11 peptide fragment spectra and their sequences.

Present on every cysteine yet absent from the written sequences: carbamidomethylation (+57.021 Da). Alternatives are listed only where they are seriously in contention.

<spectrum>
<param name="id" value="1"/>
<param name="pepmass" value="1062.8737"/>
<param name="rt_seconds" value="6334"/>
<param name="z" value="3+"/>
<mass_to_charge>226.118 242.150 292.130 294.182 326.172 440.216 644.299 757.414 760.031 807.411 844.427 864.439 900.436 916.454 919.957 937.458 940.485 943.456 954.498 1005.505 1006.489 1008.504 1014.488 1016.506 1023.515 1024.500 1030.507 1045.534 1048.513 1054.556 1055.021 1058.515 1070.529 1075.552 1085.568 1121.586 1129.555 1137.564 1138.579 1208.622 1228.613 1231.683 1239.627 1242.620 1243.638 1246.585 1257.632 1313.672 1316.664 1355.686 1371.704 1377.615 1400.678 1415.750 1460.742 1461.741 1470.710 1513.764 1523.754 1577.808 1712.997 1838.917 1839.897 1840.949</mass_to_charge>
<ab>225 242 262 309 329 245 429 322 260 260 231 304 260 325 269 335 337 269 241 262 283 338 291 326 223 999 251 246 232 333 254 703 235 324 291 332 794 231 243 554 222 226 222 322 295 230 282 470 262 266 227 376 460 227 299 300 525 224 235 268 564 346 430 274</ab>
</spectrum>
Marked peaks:
- internal LAG, 242.15
- internal PEV, 326.17
- y6, 757.41
- b14 2+, 807.41
- y15 2+, 844.43
- y16-NH3 2+, 900.44
- b9-H2O, 1005.51
- b9-NH3, 1006.49
- b9, 1023.52
- y18-NH3 2+, 1030.51
- y9, 1058.52
- y10, 1129.56
- b11-H2O, 1239.63
- y11, 1242.62
- b11, 1257.63
- y12, 1313.67
- y13, 1460.74
- y13 isotope, 1461.74
Proposed peptide: TQALMLHIDSFIENLFALAGDEEPEVRK (highly likely, 90%)
Monoisotopic mass: 3185.6067 Da
Error: -2.3 ppm

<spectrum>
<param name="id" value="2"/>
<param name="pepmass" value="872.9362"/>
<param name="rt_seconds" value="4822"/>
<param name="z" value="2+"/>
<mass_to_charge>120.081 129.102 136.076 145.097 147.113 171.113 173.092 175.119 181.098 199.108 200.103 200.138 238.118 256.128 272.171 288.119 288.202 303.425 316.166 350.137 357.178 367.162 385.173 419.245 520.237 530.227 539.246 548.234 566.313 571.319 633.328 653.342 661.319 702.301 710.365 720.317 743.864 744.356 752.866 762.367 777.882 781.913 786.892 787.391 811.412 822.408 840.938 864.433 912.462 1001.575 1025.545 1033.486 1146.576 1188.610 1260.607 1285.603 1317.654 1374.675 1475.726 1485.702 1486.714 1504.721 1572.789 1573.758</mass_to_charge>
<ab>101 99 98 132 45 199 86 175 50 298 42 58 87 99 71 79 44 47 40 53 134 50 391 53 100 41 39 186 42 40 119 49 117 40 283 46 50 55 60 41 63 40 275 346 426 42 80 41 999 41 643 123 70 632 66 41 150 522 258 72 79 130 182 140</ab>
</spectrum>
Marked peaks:
- F immonium, 120.08
- Y immonium, 136.08
- a2, 145.10
- internal PT-CO, 171.11
- b2, 173.09
- y1, 175.12
- internal PT-H2O, 181.10
- internal PT, 199.11
- internal PTG-H2O, 238.12
- internal PTG, 256.13
- internal TGE, 288.12
- y2, 288.20
- internal GEY, 350.14
- internal PTGE, 385.17
- y3, 419.25
- b6-H2O, 539.25
- internal PTGEY, 548.23
- y4, 566.31
- y5, 653.34
- internal PTGEYL, 661.32
- y6, 710.37
- b7, 720.32
- y14-H2O 2+, 777.88
- y14 2+, 786.89
- y14 2+ isotope, 787.39
- y7, 811.41
- y15 2+, 822.41
- y8, 912.46
- y9, 1025.55
- y10, 1188.61
- y11, 1317.65
- y12, 1374.68
- y13, 1475.73
- y14, 1572.79
Proposed peptide: TAPTGEYLTTGSFMIR (almost certain, 99%)
Monoisotopic mass: 1743.8502 Da
Error: +4.4 ppm

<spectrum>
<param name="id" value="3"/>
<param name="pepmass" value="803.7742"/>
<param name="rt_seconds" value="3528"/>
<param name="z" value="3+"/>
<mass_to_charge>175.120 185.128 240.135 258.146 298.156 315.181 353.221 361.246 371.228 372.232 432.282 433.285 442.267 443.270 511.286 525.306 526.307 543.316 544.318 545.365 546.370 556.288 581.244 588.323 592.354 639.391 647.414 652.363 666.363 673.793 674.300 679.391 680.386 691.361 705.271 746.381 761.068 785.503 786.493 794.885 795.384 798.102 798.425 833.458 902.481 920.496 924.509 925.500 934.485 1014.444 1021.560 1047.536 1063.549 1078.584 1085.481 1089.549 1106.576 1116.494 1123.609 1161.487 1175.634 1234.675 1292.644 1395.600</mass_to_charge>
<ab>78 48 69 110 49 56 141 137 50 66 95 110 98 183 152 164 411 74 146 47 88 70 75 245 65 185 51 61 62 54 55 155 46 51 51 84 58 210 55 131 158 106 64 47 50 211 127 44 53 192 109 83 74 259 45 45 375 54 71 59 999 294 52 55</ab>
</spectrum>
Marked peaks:
- internal APA, 240.14
- internal AVS, 258.15
- y2-H2O, 315.18
- y9 2+, 511.29
- internal PGSWK, 556.29
- y11 2+, 588.32
- b6, 592.35
- y12 2+, 652.36
- b13 2+, 666.36
- b7, 679.39
- precursor-NH3 3+, 798.10
- b9, 833.46
- b10-H2O, 902.48
- b10, 920.50
- y8, 924.51
- y9, 1021.56
- y10, 1078.58
- b11-NH3, 1089.55
- b11, 1106.58
- y11, 1175.63
- b12, 1234.68
Proposed peptide: RPAPAVSPGSWKPGPPGSPRPWK (highly likely, 90%)
Monoisotopic mass: 2408.2866 Da
Error: +5.9 ppm

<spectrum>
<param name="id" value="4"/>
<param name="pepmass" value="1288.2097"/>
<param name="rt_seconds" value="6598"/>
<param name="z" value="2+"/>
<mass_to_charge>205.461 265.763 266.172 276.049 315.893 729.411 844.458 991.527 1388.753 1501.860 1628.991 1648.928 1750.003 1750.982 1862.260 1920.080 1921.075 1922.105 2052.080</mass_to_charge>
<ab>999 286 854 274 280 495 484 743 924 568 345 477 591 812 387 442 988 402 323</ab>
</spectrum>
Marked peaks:
- y8, 844.46
- y9, 991.53
- y13, 1388.75
- y14, 1501.86
- y15, 1648.93
- y18, 1920.08
- y18 isotope, 1921.08
Proposed peptide: GLGSPLMGLTFINALVFGVQGNTLR (highly likely, 90%)
Monoisotopic mass: 2574.3992 Da
Error: +2.2 ppm

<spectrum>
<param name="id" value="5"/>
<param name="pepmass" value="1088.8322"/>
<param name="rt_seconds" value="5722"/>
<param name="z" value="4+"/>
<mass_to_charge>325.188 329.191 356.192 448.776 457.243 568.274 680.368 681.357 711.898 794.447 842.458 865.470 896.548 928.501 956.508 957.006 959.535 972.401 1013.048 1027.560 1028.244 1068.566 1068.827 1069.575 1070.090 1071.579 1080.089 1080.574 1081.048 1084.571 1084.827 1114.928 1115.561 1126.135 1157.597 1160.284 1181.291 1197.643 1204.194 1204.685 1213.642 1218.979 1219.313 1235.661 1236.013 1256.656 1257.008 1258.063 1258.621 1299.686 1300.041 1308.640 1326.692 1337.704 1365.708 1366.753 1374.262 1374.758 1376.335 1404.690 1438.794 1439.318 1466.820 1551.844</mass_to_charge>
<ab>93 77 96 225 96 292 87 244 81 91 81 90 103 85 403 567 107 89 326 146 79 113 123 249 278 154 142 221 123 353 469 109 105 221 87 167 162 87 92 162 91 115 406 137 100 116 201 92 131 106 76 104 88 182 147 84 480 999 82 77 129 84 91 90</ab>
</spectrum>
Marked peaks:
- b3-H2O, 325.19
- y3, 329.19
- internal INQ, 356.19
- y8 2+, 448.78
- b4, 457.24
- b5-NH3, 568.27
- b6-H2O, 680.37
- b6-NH3, 681.36
- b7-NH3, 794.45
- b8-NH3, 865.47
- y8, 896.55
- y18 2+, 956.51
- y18 2+ isotope, 957.01
- y19 2+, 1013.05
- y20 2+, 1069.58
- precursor-NH3 4+, 1084.57
- precursor-NH3 4+ isotope, 1084.83
- y21 2+, 1126.14
- y32 3+, 1157.60
- y33 3+, 1181.29
- y23 2+, 1204.19
- y34 3+, 1218.98
- y34 3+ isotope, 1219.31
- y35 3+, 1256.66
- b25-H2O 2+, 1326.69
- y26-NH3 2+, 1365.71
- y26 2+, 1374.26
- y26 2+ isotope, 1374.76
- y14-NH3, 1551.84
Proposed peptide: QTINQLLAEM(+15.99)DGFKPNEGVIIIGATNFPEALDNALIRPGR (highly likely, 90%)
Monoisotopic mass: 4351.2635 Da
Error: +8.3 ppm

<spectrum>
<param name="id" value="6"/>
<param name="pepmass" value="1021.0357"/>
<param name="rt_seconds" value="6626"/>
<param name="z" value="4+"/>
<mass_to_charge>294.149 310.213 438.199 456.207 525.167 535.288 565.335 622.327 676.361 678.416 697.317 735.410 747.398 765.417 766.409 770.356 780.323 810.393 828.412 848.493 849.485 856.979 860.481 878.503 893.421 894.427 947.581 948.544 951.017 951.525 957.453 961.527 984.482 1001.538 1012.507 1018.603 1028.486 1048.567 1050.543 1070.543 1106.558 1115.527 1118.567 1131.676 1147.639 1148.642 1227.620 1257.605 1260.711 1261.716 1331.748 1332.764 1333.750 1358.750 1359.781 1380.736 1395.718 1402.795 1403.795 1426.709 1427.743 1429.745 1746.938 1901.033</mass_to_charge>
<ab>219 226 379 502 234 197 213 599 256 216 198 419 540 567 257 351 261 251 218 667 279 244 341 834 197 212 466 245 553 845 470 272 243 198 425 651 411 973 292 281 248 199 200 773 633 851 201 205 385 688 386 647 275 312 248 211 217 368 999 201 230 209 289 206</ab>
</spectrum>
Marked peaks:
- y2, 294.15
- internal PVI, 310.21
- b5-H2O, 438.20
- b5, 456.21
- y4, 535.29
- internal PSAPVI, 565.34
- y5, 622.33
- y6, 735.41
- b8-H2O, 747.40
- b8, 765.42
- y7, 848.49
- b9-H2O, 860.48
- b9, 878.50
- y17 2+, 951.02
- y17 2+ isotope, 951.53
- y18 2+, 1001.54
- y9, 1018.60
- y10, 1131.68
- y17, 1901.03
Proposed peptide: EAPSAPVILPSAEQTTLEASSTPADMQNILAVLLSQLM(+15.99)K (highly likely, 90%)
Monoisotopic mass: 4080.1010 Da
Error: +3.1 ppm

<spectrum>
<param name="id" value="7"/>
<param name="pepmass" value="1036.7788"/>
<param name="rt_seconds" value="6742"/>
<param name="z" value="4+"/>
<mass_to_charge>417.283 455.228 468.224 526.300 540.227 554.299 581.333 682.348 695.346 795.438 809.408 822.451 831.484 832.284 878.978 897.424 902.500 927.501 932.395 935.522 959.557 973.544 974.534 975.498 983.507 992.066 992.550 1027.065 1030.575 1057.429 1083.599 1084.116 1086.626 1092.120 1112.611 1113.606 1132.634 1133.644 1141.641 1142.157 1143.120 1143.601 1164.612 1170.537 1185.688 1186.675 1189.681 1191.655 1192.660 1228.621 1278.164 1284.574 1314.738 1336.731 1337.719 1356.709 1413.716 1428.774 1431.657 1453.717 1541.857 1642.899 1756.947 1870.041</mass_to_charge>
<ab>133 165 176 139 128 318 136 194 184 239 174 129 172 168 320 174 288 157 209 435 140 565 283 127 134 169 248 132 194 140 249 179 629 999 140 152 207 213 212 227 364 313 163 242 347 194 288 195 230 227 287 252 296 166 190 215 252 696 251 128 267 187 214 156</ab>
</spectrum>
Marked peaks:
- y4, 417.28
- internal PGGQQ, 468.22
- b7, 695.35
- y16 2+, 878.98
- y8, 902.50
- y17 2+, 935.52
- y9, 973.54
- y18 2+, 992.07
- y19-NH3 2+, 1027.07
- y20-NH3 2+, 1083.60
- y10, 1086.63
- y20 2+, 1092.12
- y21-H2O 2+, 1132.63
- y21 2+, 1141.64
- y11, 1185.69
- y12, 1314.74
- y13, 1428.77
- y14, 1541.86
- y15, 1642.90
- y16, 1756.95
- y17, 1870.04
Proposed peptide: NLPGGQQNSSWNFSEDTVISILNTINEVIAENLEAAKK (highly likely, 90%)
Monoisotopic mass: 4143.0760 Da
Error: +2.4 ppm

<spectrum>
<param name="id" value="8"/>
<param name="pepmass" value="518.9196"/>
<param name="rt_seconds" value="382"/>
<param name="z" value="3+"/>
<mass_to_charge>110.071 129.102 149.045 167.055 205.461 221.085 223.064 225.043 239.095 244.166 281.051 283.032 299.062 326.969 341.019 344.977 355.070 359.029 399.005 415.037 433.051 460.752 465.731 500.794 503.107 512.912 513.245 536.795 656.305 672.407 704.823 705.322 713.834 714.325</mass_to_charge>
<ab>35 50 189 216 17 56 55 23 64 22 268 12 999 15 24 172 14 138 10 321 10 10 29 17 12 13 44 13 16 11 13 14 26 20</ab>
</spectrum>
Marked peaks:
- H immonium, 110.07
- y1-H2O, 129.10
- y2, 244.17
- y8-H2O 2+, 460.75
- precursor-H2O 3+, 512.91
- precursor-NH3 3+, 513.25
- b11 2+, 656.31
- y6, 672.41
- b12 2+, 704.82
- y12-NH3 2+, 705.32
- y12 2+, 713.83
Proposed peptide: KDEEDEHGDKKPK (highly likely, 90%)
Monoisotopic mass: 1553.7322 Da
Error: +3.1 ppm

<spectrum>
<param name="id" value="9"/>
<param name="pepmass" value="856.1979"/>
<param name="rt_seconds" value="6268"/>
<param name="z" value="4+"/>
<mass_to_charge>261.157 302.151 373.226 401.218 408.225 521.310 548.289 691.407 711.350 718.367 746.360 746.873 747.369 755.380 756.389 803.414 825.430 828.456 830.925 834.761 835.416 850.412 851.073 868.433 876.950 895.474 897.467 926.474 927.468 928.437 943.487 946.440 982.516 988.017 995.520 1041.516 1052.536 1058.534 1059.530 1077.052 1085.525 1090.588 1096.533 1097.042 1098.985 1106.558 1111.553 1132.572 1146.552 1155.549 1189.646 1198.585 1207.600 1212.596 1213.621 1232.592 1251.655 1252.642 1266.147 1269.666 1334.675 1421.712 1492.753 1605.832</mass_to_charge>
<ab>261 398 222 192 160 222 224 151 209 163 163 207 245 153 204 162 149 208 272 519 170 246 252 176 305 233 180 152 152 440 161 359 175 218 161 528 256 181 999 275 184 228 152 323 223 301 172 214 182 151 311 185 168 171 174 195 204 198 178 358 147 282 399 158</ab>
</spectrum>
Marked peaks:
- y2, 261.16
- internal PGF, 302.15
- internal PGFV, 401.22
- y3, 408.23
- y4, 521.31
- internal PGFVF, 548.29
- y6, 691.41
- y12 2+, 711.35
- y19 3+, 718.37
- y13 2+, 746.87
- y13 2+ isotope, 747.37
- y14 2+, 803.41
- y15-NH3 2+, 868.43
- y15 2+, 876.95
- y24 3+, 895.47
- y16 2+, 926.47
- b8-H2O, 928.44
- y8, 943.49
- b8, 946.44
- b9-H2O, 1041.52
- b9, 1059.53
- y19 2+, 1077.05
- y9, 1106.56
- b11-H2O, 1251.66
- b11-NH3, 1252.64
- b11, 1269.67
- y11, 1334.68
- y12, 1421.71
- y13, 1492.75
- y14, 1605.83
Proposed peptide: EALFYNHALPLPGFVFLASDIYDHAVLFNK (almost certain, 99%)
Monoisotopic mass: 3420.7547 Da
Error: +2.3 ppm

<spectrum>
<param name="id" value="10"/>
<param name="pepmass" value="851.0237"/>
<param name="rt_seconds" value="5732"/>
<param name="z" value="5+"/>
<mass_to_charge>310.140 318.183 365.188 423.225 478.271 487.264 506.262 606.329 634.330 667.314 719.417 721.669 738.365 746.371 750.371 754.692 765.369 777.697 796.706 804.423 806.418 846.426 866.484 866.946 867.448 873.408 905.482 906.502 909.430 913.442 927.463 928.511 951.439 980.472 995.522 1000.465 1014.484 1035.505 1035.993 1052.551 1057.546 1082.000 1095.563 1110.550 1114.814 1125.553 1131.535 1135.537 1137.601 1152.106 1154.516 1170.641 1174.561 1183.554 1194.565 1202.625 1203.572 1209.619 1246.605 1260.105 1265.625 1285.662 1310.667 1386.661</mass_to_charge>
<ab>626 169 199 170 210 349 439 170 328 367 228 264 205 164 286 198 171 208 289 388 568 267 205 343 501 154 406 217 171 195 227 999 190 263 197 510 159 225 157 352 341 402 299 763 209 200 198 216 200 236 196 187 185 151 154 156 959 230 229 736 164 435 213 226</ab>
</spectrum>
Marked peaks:
- internal PPD, 310.14
- y3, 365.19
- internal LPPD, 423.23
- y4, 478.27
- y5, 606.33
- b17 3+, 667.31
- y6, 719.42
- b18 3+, 721.67
- b19 3+, 754.69
- y7, 866.48
- y15 2+, 866.95
- y15 2+ isotope, 867.45
- y8, 995.52
- b17 2+, 1000.47
- b18 2+, 1082.00
- y9, 1110.55
- b19 2+, 1131.54
- b21-H2O 2+, 1194.57
- b21 2+, 1203.57
- y10, 1209.62
- b22 2+, 1260.11
- y11, 1310.67
Proposed peptide: KAESGWFHVEEDRNTNVYVSGLPPDITVDEFIQLMSK (highly likely, 90%)
Monoisotopic mass: 4250.0630 Da
Error: +4.5 ppm

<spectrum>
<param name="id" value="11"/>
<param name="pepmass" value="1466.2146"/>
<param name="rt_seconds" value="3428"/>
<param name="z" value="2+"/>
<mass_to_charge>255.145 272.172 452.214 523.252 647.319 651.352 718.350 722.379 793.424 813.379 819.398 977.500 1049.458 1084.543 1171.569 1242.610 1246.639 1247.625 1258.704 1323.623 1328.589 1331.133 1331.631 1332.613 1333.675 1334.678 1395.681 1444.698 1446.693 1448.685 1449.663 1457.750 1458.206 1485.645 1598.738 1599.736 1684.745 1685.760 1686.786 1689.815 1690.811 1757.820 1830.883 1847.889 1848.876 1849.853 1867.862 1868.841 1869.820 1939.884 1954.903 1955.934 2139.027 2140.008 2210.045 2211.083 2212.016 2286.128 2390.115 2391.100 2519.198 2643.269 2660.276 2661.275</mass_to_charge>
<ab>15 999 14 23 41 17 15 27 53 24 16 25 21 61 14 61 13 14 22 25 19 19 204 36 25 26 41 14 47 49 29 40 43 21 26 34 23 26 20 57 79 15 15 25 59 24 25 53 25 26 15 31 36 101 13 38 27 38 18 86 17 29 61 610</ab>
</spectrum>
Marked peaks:
- y2-NH3, 255.15
- y2, 272.17
- internal PGPAE, 452.21
- internal PGPAEA, 523.25
- y5, 647.32
- y6, 718.35
- b8, 722.38
- b9, 793.42
- y7, 819.40
- b11, 977.50
- y10, 1084.54
- y11, 1171.57
- y12, 1242.61
- b14, 1246.64
- y28 2+, 1331.13
- b15, 1333.68
- b15 isotope, 1334.68
- y16, 1598.74
- y16 isotope, 1599.74
- y17, 1685.76
- b19, 1689.82
- b19 isotope, 1690.81
- b21-NH3, 1830.88
- b21, 1847.89
- y20, 1954.90
- y22, 2139.03
- y23, 2210.05
- b29-NH3, 2643.27
- b29, 2660.28
- y28, 2661.28
Proposed peptide: AAKPGPAEAPSPTASPSGDASPPATAPYDPR (highly likely, 90%)
Monoisotopic mass: 2930.4046 Da
Error: +3.4 ppm

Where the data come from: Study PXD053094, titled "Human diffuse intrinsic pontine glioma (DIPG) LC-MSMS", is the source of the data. This sample is of Homo sapiens origin. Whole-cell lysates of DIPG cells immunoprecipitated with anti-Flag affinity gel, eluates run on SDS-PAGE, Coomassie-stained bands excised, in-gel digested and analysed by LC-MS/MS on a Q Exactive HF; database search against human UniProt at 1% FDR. The sample: material: anti-Flag immunoprecipitate from whole-cell lysate; extract: Flag affinity pull-down, SDS-PAGE gel bands. Cleaved with trypsin. How were the spectra acquired? On Q Exactive HF, using HCD.